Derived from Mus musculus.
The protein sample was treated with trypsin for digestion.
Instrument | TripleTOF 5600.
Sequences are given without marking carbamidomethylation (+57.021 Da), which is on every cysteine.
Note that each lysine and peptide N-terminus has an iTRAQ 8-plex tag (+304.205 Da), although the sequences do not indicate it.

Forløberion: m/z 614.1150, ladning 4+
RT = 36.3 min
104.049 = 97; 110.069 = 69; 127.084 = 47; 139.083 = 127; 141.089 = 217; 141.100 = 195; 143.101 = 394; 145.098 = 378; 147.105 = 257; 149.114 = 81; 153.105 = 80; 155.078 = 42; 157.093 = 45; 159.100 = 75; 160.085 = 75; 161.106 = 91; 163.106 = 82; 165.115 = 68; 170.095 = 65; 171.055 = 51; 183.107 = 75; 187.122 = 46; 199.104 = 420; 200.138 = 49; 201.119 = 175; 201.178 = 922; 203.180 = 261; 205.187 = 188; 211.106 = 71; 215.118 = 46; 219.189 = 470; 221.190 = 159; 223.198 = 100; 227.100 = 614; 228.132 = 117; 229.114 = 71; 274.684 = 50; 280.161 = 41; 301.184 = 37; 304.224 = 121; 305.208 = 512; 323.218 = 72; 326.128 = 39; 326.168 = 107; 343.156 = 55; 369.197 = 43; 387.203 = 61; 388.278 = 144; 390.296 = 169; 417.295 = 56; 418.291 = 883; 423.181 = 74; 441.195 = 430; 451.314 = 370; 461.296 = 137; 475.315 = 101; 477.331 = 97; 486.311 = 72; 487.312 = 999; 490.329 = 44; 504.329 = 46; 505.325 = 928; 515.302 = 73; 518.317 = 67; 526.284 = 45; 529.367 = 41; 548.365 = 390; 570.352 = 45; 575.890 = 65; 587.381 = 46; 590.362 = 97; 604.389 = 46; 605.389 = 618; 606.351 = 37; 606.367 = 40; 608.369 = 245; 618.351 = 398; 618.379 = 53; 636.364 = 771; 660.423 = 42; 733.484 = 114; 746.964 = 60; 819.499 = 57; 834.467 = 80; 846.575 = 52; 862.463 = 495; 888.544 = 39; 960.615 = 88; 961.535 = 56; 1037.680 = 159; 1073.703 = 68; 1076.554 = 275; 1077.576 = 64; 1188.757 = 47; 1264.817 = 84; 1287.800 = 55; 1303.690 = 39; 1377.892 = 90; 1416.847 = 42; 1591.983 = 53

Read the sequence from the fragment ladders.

The 4+ precursor ion, m/z 614.1150, has neutral mass 2452.431 Da.

From a start of water plus a proton (19.018), the y ions read from the C-terminal end:
y1 451.314: +432.296 = K(+304.21)
y2 548.365: +97.051 = P
y3 605.389: +57.024 = G
y4 1037.680: +432.291 = K(+304.21)
y6 1264.817: +227.137 = possibly A + R, or L/I + N, or Q + V (order not shown)
y7 1377.892: +113.075 = L/I
y9 1591.983: +214.091 = possibly D + V (order not shown)
Intact peptide (MH+) less the final y ion: 861.46 = an unresolved gap

The b series goes from the N-terminus, and its starting value is a proton (1.007):
b1 418.291: +417.284 = L/I with the terminal +304.21
b2 505.325: +87.034 = S
b3 636.364: +131.039 = M
b5 862.463: +226.099 = possibly E + P (order not shown)
b6 961.535: +99.072 = V
b7 1076.554: +115.019 = D
b9 1303.690: +227.136 = possibly A + R, or L/I + N, or Q + V (order not shown)

Between the cleavages of b 1303.690 and y 1264.817, by the precursor mass: 114.06 = N
Between the cleavages of b 1303.690 and y 1037.680, by the precursor mass: 113.08 = L/I

The steps fix LSM[226.099 Da]VDLNLKGPK, where a mass stands for residues that they leave open. L = Leu or Ile.

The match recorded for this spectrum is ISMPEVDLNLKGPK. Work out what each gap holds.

226.099 Da is PE, whose residues add up to 226.095.
Peptide mass: 2452.449 Da (calculated).

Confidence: firm, 98%
Assignments: 451.314 (y1) | 548.365 (y2) | 274.684 (y2(2+)) | 605.389 (y3) | 1037.680 (y4) | 575.890 (y5(2+)) | 1264.817 (y6) | 1377.892 (y7) | 746.964 (y8(2+)) | 1591.983 (y9) | 418.291 (b1) | 505.325 (b2) | 636.364 (b3) | 862.463 (b5) | 961.535 (b6) | 1076.554 (b7) | 1303.690 (b9) | 587.381 (y3-H2O) | 487.312 (b2-H2O) | 618.351 (b3-H2O) | 390.296 (a1) | 477.331 (a2) | 608.369 (a3) | 834.467 (a5) | 200.138 (LN-CO internal) | 227.100 (PE internal) | 228.132 (LN internal) | 326.168 (PEV internal) | 343.156 (DLN internal) | 441.195 (PEVD internal) | 104.049 (imm M) | 305.208 (intact tag)